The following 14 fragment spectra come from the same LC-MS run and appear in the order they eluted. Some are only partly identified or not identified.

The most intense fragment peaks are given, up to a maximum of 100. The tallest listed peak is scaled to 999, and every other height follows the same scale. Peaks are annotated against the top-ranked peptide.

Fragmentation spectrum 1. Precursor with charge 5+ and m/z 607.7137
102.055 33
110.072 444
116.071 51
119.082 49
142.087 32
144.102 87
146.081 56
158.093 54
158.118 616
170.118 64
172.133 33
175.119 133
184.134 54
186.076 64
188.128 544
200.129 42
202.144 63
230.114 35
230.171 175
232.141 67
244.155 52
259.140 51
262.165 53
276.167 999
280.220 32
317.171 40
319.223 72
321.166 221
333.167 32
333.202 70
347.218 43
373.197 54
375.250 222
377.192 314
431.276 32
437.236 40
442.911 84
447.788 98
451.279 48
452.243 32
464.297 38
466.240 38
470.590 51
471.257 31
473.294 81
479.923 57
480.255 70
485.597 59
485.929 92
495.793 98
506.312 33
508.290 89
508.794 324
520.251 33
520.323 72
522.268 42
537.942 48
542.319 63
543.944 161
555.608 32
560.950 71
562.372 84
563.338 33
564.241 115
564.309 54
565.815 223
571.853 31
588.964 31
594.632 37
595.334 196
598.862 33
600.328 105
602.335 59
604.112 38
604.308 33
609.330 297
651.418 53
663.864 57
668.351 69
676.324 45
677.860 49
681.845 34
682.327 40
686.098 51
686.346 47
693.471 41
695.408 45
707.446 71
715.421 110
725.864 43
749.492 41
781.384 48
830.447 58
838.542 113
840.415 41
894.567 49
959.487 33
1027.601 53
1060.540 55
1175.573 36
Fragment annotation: y(1) = 175.119, y(2) = 276.167, y(6)^2+ = 495.793, y(9)^2+ = 668.351, y(10)^2+ = 725.864, y(12)^2+ = 840.415, b(4)^2+ = 451.279, b(5)^2+ = 508.794, b(6)^2+ = 565.815, b(7)^2+ = 609.330, b(8)^2+ = 677.860, b(8)^3+ = 452.243, b(9)^3+ = 485.929, y(1)-17 = 158.093, y(2)-17 = 259.140, y(11)-17^2+ = 781.384, b(7)-18^2+ = 600.328, precursor-17^5+ = 604.112, EK(tmt)D internal = 602.335, DLEK(tmt) internal = 715.421, imm. E = 102.055, imm. H = 110.072, tag ion = 230.171, precursor-17^5+ 13C = 604.308
Rank 1: (tmt)-K(tmt)QGEDNSHTQDTEDLEK(tmt)DTR via the M+1 peak
Estimated confidence: confident, 99%
Alternatives: none

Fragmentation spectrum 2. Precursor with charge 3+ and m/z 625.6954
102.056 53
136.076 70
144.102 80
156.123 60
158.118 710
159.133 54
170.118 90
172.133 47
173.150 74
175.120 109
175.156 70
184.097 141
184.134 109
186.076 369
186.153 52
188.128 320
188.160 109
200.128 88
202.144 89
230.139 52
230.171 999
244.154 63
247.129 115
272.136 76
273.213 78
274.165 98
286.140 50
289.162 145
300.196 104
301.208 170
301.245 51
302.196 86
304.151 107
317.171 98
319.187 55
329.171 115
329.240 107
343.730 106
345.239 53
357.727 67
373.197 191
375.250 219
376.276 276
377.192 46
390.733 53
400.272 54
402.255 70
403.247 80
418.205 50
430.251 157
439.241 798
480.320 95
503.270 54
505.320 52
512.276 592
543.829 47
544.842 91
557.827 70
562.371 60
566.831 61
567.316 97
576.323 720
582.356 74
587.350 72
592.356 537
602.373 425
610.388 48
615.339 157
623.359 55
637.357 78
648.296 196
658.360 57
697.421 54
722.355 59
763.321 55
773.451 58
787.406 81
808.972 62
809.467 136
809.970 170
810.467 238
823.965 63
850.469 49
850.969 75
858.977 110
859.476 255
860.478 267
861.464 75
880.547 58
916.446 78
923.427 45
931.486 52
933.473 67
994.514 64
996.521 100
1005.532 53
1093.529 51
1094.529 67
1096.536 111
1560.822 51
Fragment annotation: y(1) = 376.276, y(2) = 505.320, y(3) = 602.373, y(4)^2+ = 480.320, y(5)^2+ = 544.842, b(1) = 301.208, b(2) = 430.251, b(3) = 658.360, b(4) = 787.406, b(5) = 916.446, b(6)^2+ = 637.357, a(1) = 273.213, a(2) = 402.255, imm. E = 102.056, tag ion = 230.171
Rank 1: (tmt)-AEK(succ)EEK(tmt)PEK(tmt)
Estimated confidence: possible, 40%
Alternatives: none

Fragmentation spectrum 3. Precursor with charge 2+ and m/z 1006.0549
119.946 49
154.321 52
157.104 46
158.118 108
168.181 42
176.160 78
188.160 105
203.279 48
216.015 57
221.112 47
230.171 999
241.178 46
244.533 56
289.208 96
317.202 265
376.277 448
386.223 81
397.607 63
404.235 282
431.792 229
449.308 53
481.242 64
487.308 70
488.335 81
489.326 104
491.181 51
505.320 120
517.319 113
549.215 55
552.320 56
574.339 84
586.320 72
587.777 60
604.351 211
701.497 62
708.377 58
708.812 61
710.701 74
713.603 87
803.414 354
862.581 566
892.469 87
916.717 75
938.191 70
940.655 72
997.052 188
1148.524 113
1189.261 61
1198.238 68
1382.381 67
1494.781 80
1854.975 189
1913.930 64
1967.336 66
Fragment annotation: y(1) = 376.277, y(2) = 505.320, y(3) = 862.581, y(6)^2+ = 604.351, b(1) = 317.202, b(2) = 404.235, b(3) = 517.319, b(4) = 574.339, b(6) = 803.414, b(9) = 1148.524, y(2)-18 = 487.308, b(2)-18 = 386.223, a(1) = 289.208, a(3) = 489.326, precursor-17^2+ = 997.052, tag ion = 230.171
Rank 1: (tmt)-SSLGNDETDK(tmt)EK(tmt) via the M+1 peak
Estimated confidence: confident, 99%
Alternatives: none

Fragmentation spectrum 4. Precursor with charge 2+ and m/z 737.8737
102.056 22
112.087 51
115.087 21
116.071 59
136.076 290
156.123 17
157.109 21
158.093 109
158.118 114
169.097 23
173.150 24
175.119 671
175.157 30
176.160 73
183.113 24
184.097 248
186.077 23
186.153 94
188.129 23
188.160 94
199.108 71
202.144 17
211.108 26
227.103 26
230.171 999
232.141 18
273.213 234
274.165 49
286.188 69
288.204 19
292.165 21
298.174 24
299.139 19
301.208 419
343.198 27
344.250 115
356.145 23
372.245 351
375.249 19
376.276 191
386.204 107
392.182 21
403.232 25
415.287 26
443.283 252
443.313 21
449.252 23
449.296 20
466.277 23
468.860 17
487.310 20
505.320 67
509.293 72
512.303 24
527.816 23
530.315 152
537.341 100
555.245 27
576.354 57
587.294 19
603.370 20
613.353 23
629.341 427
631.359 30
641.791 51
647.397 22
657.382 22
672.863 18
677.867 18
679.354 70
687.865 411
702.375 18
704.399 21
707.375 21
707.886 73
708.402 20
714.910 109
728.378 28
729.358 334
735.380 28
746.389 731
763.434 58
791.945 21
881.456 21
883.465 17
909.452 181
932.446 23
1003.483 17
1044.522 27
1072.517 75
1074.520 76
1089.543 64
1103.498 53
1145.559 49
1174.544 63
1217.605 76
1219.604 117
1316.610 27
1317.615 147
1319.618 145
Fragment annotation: y(1) = 175.119, y(2) = 403.232, y(4) = 729.358, y(8) = 1103.498, y(9) = 1174.544, b(1) = 301.208, b(2) = 372.245, b(3) = 443.283, b(4) = 530.315, b(5) = 631.359, b(6) = 746.389, b(7) = 909.452, b(8) = 1072.517, y(1)-18 = 157.109, y(1)-17 = 158.093, y(2)-17 = 386.204, b(4)-18 = 512.303, b(5)-18 = 613.353, b(6)-18 = 728.378, a(1) = 273.213, a(2) = 344.250, a(3) = 415.287, a(5) = 603.370, a(7) = 881.456, a(8) = 1044.522, YK(succ) internal = 392.182, YYK(succ) internal = 555.245, imm. R-17 = 112.087, imm. Y = 136.076, tag ion = 230.171
Rank 1: (tmt)-AAASTDYYK(succ)R
Estimated confidence: probable, 90%
Alternatives: none

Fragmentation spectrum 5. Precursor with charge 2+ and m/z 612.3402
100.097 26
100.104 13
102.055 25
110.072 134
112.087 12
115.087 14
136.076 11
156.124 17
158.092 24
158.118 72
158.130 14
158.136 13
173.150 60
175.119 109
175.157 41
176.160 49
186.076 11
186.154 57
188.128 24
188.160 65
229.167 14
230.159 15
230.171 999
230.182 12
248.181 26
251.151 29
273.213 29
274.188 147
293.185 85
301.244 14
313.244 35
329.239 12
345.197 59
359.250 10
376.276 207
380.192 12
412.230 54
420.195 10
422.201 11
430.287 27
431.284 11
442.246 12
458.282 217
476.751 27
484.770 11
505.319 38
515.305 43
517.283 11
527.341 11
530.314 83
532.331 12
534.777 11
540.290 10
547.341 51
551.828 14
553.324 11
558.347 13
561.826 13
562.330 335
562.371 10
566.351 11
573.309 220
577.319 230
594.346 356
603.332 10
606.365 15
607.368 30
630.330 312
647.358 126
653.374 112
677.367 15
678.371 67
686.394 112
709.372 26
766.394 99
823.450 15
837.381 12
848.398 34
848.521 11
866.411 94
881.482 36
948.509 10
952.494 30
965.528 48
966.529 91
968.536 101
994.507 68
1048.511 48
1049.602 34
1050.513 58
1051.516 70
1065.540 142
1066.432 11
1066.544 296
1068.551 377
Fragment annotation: none
Rank 1: unknown

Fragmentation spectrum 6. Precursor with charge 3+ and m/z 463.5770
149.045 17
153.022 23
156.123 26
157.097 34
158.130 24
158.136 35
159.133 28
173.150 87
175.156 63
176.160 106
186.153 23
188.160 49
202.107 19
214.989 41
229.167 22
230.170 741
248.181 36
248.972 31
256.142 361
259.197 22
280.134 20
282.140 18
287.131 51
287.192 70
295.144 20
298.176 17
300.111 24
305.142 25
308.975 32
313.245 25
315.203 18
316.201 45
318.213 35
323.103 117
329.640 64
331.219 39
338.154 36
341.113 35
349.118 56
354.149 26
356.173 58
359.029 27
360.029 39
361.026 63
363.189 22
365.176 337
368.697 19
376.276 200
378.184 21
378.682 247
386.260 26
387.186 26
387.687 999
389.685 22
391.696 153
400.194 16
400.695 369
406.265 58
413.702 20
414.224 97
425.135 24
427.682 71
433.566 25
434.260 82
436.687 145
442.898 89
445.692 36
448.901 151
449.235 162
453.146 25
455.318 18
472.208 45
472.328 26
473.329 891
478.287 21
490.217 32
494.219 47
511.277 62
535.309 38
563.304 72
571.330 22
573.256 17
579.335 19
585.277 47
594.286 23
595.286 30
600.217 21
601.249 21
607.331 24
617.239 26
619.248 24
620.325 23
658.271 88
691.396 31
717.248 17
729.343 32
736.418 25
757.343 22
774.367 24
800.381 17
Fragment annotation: y(1) = 376.276, y(2) = 473.329, y(4)^2+ = 363.189, y(5)^2+ = 391.696, b(1) = 331.219, b(2) = 478.287, b(3) = 607.331, y(2)-18 = 455.318, y(3)-17^2+ = 305.142, a(3) = 579.335, tag ion = 230.170
Rank 1: (tmt)-TFEGVDPK(tmt), carrying a calcium ion in place of two protons (+37.947 Da) at an undetermined site
Estimated confidence: probable, 90%
Alternatives: none

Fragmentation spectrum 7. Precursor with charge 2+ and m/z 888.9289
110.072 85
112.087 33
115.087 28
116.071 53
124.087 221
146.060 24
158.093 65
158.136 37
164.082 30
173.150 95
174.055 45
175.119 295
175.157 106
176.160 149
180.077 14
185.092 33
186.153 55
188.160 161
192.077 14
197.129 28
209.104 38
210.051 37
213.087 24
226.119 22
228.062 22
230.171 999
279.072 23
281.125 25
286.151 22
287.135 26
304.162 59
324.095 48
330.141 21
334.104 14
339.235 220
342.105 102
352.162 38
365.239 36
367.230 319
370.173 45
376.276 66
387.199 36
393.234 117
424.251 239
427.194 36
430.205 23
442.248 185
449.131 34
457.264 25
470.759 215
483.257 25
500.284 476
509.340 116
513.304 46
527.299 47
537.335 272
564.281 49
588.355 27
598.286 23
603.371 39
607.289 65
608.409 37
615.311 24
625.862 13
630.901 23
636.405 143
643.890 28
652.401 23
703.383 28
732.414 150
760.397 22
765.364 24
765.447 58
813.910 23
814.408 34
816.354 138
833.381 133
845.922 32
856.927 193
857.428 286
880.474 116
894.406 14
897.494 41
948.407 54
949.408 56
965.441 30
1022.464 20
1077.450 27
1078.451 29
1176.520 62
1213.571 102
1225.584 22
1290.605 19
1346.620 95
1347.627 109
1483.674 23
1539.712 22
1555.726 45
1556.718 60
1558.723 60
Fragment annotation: y(1) = 175.119, y(2) = 304.162, y(4) = 564.281, b(1) = 367.230, b(2) = 424.251, b(3) = 537.335, b(4) = 636.405, b(5) = 765.447, b(6) = 880.474, b(8) = 1213.571, b(8)^2+ = 607.289, y(1)-17 = 158.093, y(2)-18 = 286.151, y(2)-17 = 287.135, y(3)-64 = 387.199, y(4)-64 = 500.284, y(5)-64 = 615.311, y(6)-64 = 833.381, y(7)-64 = 948.407, y(8)-64 = 1077.450, y(9)-64 = 1176.520, y(11)-64 = 1346.620, b(8)-18^2+ = 598.286, a(1) = 339.235, a(3) = 509.340, a(4) = 608.409, precursor-64^2+ = 856.927, DW(diox)D internal = 449.131, imm. H = 110.072, imm. R-17 = 112.087, tag ion = 230.171, precursor-64^2+ 13C = 857.428, y(7)-64 13C = 949.408, y(8)-64 13C = 1078.451, y(11)-64 13C = 1347.627
Rank 1: (tmt)-HGIVEDW(diox)DLM(ox)ER
Estimated confidence: probable, 90%
Alternatives: none

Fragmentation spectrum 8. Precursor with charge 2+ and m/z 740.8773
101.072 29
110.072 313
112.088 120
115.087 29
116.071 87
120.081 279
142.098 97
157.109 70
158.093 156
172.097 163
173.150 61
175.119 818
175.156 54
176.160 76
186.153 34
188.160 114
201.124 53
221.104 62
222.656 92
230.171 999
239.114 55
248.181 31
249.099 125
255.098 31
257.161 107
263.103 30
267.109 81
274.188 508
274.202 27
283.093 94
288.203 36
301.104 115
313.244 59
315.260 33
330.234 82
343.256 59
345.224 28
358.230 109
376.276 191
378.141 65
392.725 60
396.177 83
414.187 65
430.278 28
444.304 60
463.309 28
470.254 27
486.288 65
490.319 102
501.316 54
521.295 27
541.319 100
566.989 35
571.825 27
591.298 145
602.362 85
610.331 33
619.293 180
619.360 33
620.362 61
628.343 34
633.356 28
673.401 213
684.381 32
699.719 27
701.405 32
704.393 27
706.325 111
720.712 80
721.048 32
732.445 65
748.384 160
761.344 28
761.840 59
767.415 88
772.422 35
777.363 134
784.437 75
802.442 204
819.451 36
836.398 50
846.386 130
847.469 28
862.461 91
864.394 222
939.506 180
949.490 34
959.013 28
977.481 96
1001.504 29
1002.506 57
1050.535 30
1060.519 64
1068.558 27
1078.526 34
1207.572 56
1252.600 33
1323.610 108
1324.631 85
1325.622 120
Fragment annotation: y(1) = 175.119, y(2) = 274.188, y(6) = 704.393, y(8) = 862.461, b(3) = 619.293, b(4) = 706.325, b(5) = 777.363, b(6) = 864.394, b(7) = 977.481, b(8) = 1078.526, b(9) = 1207.572, y(1)-18 = 157.109, y(1)-17 = 158.093, y(2)-17 = 257.161, b(6)-18 = 846.386, b(8)-18 = 1060.519, a(3) = 591.298, a(6) = 836.398, a(7) = 949.490, a(8) = 1050.535, imm. R-17 = 112.088, tag ion = 230.171
Rank 1: (tmt)-D(-h2o)YESASLTEVR
Estimated confidence: likely, 80%
Alternatives: (tmt)-DYE(-h2o)SASLTEVR, unlikely, 10%
Localization is not certain.

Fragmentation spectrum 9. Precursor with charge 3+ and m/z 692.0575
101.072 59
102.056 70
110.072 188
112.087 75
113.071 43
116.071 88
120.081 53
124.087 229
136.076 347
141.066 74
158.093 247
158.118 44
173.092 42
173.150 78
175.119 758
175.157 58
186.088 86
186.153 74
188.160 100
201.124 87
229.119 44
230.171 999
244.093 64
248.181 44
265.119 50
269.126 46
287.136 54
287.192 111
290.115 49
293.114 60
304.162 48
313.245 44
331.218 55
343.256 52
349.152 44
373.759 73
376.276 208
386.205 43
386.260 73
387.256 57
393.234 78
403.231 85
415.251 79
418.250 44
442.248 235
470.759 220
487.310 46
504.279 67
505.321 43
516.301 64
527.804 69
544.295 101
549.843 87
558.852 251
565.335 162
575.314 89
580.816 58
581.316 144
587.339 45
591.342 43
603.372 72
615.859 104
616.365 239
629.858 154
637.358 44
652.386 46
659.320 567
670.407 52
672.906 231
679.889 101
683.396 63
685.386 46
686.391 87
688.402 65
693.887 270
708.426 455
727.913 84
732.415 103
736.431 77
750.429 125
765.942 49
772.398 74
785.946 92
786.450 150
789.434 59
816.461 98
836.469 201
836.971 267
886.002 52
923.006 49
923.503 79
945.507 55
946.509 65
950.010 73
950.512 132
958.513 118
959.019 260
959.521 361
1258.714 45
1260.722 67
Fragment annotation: y(1) = 175.119, y(2) = 304.162, y(3) = 403.231, y(4) = 504.279, y(5) = 575.314, y(6) = 688.402, y(7) = 816.461, y(8) = 945.507, y(10)^2+ = 708.426, y(11)^2+ = 765.942, b(1) = 287.192, b(2) = 415.251, b(3) = 544.295, b(4) = 659.320, b(5) = 772.398, b(6)^2+ = 565.335, b(7) = 1258.714, b(7)^2+ = 629.858, b(8)^2+ = 693.887, b(9)^2+ = 750.429, b(10)^2+ = 785.946, b(11)^2+ = 836.469, b(12)^2+ = 886.002, y(1)-17 = 158.093, y(2)-17 = 287.136, y(3)-17 = 386.205, a(2) = 387.256, a(3) = 516.301, imm. Q = 101.072, imm. E = 102.056, imm. R-17 = 112.087, tag ion = 230.171, b(10)^2+ 13C = 786.450, b(11)^2+ 13C = 836.971, y(8) 13C = 946.509
Rank 1: (tmt)-GQEDLK(tmt)EQLATVER
Estimated confidence: likely, 75%
Alternatives: none

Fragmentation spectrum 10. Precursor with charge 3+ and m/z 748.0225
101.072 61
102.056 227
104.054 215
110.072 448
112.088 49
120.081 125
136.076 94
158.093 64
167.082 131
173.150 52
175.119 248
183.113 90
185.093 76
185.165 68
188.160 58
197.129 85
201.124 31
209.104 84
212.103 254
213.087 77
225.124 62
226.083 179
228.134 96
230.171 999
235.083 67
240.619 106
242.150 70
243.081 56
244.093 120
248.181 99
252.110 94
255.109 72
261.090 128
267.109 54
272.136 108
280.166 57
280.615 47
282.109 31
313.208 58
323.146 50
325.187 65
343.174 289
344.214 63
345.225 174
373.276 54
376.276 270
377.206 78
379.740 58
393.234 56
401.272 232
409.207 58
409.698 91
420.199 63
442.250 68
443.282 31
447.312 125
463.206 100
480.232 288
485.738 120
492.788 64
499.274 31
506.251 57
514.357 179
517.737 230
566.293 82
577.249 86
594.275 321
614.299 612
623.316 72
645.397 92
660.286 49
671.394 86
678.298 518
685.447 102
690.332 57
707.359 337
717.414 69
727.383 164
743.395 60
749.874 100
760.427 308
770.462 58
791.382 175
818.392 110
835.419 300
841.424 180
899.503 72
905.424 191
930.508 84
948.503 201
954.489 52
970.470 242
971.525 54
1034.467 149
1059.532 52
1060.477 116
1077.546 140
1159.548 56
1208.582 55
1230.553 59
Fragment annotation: y(1) = 175.119, y(2) = 272.136, y(3) = 343.174, y(4) = 480.232, y(4)^2+ = 240.619, y(5) = 594.275, y(6) = 707.359, y(7) = 835.419, y(8) = 948.503, y(9) = 1077.546, y(10) = 1208.582, b(1) = 377.206, b(2) = 506.251, b(4) = 678.298, b(5) = 791.382, b(6) = 905.424, b(7) = 1034.467, y(1)-17 = 158.093, y(2)-17 = 255.109, y(4)-17 = 463.206, y(5)-17 = 577.249, y(6)-17 = 690.332, y(7)-17 = 818.392, y(7)-17^2+ = 409.698, y(9)-18 = 1059.532, b(2)-64 = 442.250, b(3)-64 = 499.274, b(4)-64 = 614.299, b(4)-18 = 660.286, b(5)-64 = 727.383, b(6)-64 = 841.424, b(7)-64 = 970.470, b(9)-64 = 1230.553, NHA internal = 323.146, imm. Q = 101.072, imm. E = 102.056, imm. M = 104.054, imm. H = 110.072, imm. R-17 = 112.088, tag ion = 230.171
Rank 1: (tmt)-M(ox)EGDLNEMEIQLNHAN(-nh3)R
Estimated confidence: likely, 75%
Alternatives: none

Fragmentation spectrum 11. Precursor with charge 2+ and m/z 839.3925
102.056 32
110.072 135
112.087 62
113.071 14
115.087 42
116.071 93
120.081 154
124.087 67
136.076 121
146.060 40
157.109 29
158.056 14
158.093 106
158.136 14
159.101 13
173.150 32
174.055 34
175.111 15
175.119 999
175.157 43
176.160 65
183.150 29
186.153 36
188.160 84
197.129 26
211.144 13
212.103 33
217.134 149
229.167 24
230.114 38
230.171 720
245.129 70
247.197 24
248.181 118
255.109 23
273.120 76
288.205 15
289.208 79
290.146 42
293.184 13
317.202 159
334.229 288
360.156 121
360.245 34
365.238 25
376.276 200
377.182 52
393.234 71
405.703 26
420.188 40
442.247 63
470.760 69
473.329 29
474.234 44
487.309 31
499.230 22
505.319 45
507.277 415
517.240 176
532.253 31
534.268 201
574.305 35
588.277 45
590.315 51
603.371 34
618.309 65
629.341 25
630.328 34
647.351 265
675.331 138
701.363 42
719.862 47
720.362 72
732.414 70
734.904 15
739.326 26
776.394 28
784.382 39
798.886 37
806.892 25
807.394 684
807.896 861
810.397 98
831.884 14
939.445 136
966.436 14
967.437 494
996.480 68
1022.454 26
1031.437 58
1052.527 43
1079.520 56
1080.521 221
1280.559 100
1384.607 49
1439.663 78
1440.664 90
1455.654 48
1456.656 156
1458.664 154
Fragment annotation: y(1) = 175.119, y(2) = 290.146, y(4) = 534.268, y(5) = 647.351, y(6) = 776.394, y(8) = 996.480, b(1) = 317.202, b(4) = 739.326, b(6) = 1031.437, y(1)-18 = 157.109, y(1)-17 = 158.093, y(2)-17 = 273.120, y(3)-17 = 420.188, y(4)-17 = 517.240, y(5)-18 = 629.341, y(5)-17 = 630.328, y(9)-64 = 1079.520, b(3)-64 = 618.309, b(4)-64 = 675.331, b(6)-64 = 967.437, b(7)-64 = 1080.521, b(10)-64 = 1439.663, a(1) = 289.208, a(2) = 507.277, precursor-64^2+ = 807.394, PFD internal = 360.156, imm. E = 102.056, imm. R-17 = 112.087, imm. F = 120.081, imm. Y = 136.076, tag ion = 230.171, precursor-64^2+ 13C = 807.896, b(10)-64 13C = 1440.664
Rank 1: (tmt)-SW(diox)M(ox)GYELPFDR
Estimated confidence: probable, 90%
Alternatives: none

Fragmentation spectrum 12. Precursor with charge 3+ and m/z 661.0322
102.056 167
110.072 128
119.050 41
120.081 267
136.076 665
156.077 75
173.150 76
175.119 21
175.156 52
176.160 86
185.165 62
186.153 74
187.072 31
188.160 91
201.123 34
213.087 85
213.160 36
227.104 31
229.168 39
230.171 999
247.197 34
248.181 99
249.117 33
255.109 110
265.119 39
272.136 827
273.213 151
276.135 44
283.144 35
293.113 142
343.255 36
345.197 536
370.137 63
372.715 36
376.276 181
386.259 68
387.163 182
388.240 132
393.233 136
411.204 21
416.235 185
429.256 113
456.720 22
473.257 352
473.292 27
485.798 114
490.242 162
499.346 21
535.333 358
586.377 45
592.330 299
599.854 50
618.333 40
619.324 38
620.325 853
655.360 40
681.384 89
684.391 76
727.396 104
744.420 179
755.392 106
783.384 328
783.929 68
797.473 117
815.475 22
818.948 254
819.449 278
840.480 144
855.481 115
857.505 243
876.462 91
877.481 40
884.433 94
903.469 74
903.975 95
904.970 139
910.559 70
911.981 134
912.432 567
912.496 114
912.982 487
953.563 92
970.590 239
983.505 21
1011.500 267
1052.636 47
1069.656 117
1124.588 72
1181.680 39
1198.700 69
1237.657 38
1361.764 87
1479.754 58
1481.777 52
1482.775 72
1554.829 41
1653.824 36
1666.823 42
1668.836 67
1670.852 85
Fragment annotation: y(1) = 175.119, y(2) = 272.136, y(3) = 387.163, y(4) = 744.420, y(4)^2+ = 372.715, y(5) = 857.505, y(5)^2+ = 429.256, y(6) = 970.590, y(6)^2+ = 485.798, y(7) = 1069.656, y(7)^2+ = 535.333, y(8) = 1198.700, y(8)^2+ = 599.854, y(9) = 1361.764, y(9)^2+ = 681.384, y(12)^2+ = 818.948, b(1) = 345.197, b(2) = 416.235, b(3) = 473.257, b(4) = 620.325, b(5) = 783.384, b(6) = 912.432, b(7) = 1011.500, b(8) = 1124.588, b(9) = 1237.657, b(11)^2+ = 855.481, y(2)-17 = 255.109, y(3)-17 = 370.137, y(4)-17 = 727.396, y(5)-17 = 840.480, y(6)-17 = 953.563, y(7)-17 = 1052.636, y(8)-17 = 1181.680, a(2) = 388.240, a(4) = 592.330, a(5) = 755.392, a(6) = 884.433, a(7) = 983.505, precursor-17^3+ = 655.360, VI-28 internal = 185.165, VI internal = 213.160, YE-28 internal = 265.119, AGF internal = 276.135, YE internal = 293.113, K(tmt)D internal = 473.292, LK(tmt)D internal = 586.377, imm. E = 102.056, imm. F = 120.081, imm. Y = 136.076, tag ion = 230.171, y(12)^2+ 13C = 819.449
Rank 1: (tmt)-DAGFYEVILK(tmt)DD(-h2o)R
Estimated confidence: probable, 90%
Alternatives: none

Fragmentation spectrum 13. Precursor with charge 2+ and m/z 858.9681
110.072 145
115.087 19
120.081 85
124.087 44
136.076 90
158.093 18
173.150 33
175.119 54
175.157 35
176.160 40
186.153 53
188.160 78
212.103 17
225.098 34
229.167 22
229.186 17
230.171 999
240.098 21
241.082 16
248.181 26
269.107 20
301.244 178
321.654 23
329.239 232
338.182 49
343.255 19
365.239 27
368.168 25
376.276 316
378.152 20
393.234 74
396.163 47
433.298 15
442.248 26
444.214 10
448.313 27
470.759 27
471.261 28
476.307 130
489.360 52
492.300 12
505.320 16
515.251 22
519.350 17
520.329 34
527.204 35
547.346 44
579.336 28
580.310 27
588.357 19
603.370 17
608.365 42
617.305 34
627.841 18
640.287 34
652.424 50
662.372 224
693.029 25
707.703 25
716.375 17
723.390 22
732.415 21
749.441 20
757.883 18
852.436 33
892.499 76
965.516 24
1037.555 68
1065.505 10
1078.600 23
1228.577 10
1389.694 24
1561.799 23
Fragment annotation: y(1) = 376.276, y(2) = 489.360, y(3) = 652.424, y(5) = 892.499, b(1) = 329.239, b(2) = 476.307, b(3) = 547.346, b(4) = 662.372, b(7) = 1065.505, b(8) = 1228.577, y(6)-18 = 1037.555, a(1) = 301.244, a(2) = 448.313, a(3) = 519.350, imm. F = 120.081, imm. Y = 136.076, tag ion = 230.171
Rank 1: (tmt)-VFADYE(-h2o)EYIK(tmt)
Estimated confidence: possible, 50%
Alternatives: (tmt)-VFADYEE(-h2o)YIK(tmt), possible, 40%
Localization is not certain.

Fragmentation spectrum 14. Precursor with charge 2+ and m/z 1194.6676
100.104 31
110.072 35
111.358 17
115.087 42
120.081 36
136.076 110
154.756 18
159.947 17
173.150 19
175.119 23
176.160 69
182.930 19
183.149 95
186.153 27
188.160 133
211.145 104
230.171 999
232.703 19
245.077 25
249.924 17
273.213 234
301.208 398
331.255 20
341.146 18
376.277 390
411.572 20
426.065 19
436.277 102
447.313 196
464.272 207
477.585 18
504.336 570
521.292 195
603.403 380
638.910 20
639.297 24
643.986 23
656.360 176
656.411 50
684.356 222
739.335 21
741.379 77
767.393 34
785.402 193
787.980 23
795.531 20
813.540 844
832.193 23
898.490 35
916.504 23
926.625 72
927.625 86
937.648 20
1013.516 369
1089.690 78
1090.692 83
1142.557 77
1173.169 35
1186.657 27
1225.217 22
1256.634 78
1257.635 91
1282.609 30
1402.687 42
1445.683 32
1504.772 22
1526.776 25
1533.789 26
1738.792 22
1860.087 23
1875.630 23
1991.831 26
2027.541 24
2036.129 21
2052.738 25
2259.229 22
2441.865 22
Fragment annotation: y(1) = 376.277, y(2) = 447.313, y(3) = 504.336, y(4) = 603.403, y(6) = 813.540, y(7) = 926.625, y(8) = 1089.690, b(1) = 301.208, b(2) = 464.272, b(3) = 521.292, b(4) = 684.356, b(5) = 785.402, b(6) = 898.490, b(7) = 1013.516, b(8) = 1142.557, b(5)-18 = 767.393, a(1) = 273.213, a(2) = 436.277, a(4) = 656.360, IP-28 internal = 183.149, IP internal = 211.145, DE internal = 245.077, imm. Y = 136.076, tag ion = 230.171, y(7) 13C = 927.625, y(8) 13C = 1090.692
Rank 1: (tmt)-AYGYTLDERYIPIVGAK(tmt) via the M+1 peak
Estimated confidence: probable, 90%
Alternatives: none

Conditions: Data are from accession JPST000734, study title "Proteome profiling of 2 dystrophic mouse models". The sample was prepared from Mus musculus. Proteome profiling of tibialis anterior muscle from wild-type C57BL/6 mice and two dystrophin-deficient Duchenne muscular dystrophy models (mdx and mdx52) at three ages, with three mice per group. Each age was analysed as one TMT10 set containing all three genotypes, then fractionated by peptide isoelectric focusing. Experimental condition: strain: C57BL/6 background; material: tibialis anterior muscle; health: mixed: healthy and Duchenne muscular dystrophy models; multiplexed genotypes: wild type, mdx, mdx52 (3 mice each); fraction: IEF fraction 42. Proteolysis: trypsin. Instrument and fragmentation method: Q Exactive, HCD.